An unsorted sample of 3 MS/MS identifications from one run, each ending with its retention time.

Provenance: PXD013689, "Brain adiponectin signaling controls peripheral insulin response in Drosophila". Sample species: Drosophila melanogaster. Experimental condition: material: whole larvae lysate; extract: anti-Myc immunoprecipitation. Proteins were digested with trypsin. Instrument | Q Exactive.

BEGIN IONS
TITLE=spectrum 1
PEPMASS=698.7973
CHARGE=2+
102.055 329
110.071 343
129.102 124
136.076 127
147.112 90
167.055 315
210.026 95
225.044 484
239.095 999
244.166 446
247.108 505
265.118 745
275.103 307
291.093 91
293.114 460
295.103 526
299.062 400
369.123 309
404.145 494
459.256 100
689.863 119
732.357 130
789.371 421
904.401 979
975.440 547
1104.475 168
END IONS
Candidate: EYEAN(deam)GGTDSGAPK
Estimated confidence: almost certain
Assigned peaks: y1 147.112; y2 244.166; y5 459.256; y8 732.357; y9 789.371; y10 904.401; y11 975.440; y12 1104.475; b2 293.114; y1-H2O 129.102; b2-H2O 275.103; b3-H2O 404.145; a1 102.055; a2 265.118; imm Y 136.076
tR = 37.0 min

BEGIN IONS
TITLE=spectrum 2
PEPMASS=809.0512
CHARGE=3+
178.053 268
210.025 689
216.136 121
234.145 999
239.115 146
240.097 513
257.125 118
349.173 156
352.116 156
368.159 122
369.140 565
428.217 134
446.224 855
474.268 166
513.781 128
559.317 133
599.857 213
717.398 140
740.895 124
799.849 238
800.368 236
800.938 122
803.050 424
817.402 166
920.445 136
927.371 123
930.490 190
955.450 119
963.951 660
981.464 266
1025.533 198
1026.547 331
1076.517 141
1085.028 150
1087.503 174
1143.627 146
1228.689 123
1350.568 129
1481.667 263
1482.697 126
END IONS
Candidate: QQEISEDDHDGIKIEELPN(deam)SK
Estimated confidence: almost certain
Assigned peaks: y2 234.145; y3 349.173; y4 446.224; y5 559.317; y7 817.402; y8 930.490; y11 1228.689; y13++ 740.895; y16++ 920.445; y17++ 963.951; y19++ 1085.028; b2 257.125; y2-H2O 216.136; y4-H2O 428.217; y7-NH3 800.368; y17-NH3++ 955.450; y19-NH3++ 1076.517; b2-H2O 239.115; b2-NH3 240.097; b3-H2O 368.159; b3-NH3 369.140; b8-H2O 927.371; b12-NH3 1350.568; b17-H2O++ 981.464; b19-H2O++ 1087.503; parent-H2O+++ 803.050
tR = 91.5 min

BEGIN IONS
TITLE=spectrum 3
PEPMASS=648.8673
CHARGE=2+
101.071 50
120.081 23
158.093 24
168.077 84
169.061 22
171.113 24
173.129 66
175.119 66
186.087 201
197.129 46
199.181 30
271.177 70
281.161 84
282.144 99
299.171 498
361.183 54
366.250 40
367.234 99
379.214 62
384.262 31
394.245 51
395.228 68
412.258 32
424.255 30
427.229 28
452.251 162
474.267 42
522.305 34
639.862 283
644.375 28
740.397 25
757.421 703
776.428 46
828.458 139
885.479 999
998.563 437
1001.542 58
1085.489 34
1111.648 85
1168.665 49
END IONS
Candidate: QGLIGAP(ox)GLIGER
Estimated confidence: highly likely
Assigned peaks: y1 175.119; y3 361.183; y4 474.267; y6 644.375; y7 757.421; y7++ 379.214; y8 828.458; y9 885.479; y10 998.563; y11 1111.648; y12 1168.665; b2 186.087; b3 299.171; b4 412.258; y7-NH3 740.397; b2-H2O 168.077; b2-NH3 169.061; b3-H2O 281.161; b3-NH3 282.144; b4-H2O 394.245; b4-NH3 395.228; b5-NH3 452.251; b6-H2O 522.305; a1 101.071; a2 158.093; a3 271.177; a4 384.262; parent-H2O++ 639.862; internal-GL 171.113
tR = 100.4 min